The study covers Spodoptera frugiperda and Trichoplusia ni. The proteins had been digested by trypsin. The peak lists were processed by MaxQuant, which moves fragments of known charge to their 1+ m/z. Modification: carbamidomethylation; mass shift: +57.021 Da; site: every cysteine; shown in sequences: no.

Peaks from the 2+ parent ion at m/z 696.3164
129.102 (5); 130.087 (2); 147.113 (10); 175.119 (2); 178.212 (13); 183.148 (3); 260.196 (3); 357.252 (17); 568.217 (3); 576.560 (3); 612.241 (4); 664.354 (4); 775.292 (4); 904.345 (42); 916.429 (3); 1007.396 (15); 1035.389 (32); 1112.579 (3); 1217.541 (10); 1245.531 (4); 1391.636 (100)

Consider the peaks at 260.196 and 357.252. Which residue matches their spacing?
Spacing 97.056 -> proline (P), residue mass 97.053.

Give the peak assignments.
147.11 y1, 260.20 y2, 357.25 y3, 612.24 b5, 904.35 b7, 1035.39 b8, 1245.53 b10, 129.10 y1-H2O, 130.09 y1-NH3, 1007.40 a8, 1391.64 parent

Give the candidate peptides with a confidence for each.
[Gln->pyro-Glu]-QNRDDYEMPLK (confidence 99%)

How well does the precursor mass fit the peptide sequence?
The calculated m/z is 696.3166, so the error is -0.3 ppm.

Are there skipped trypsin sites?
1 missed, following R3.

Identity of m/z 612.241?
The peak at m/z 612.241 is b5: the first 5 residues (QNRDD), charge 1+.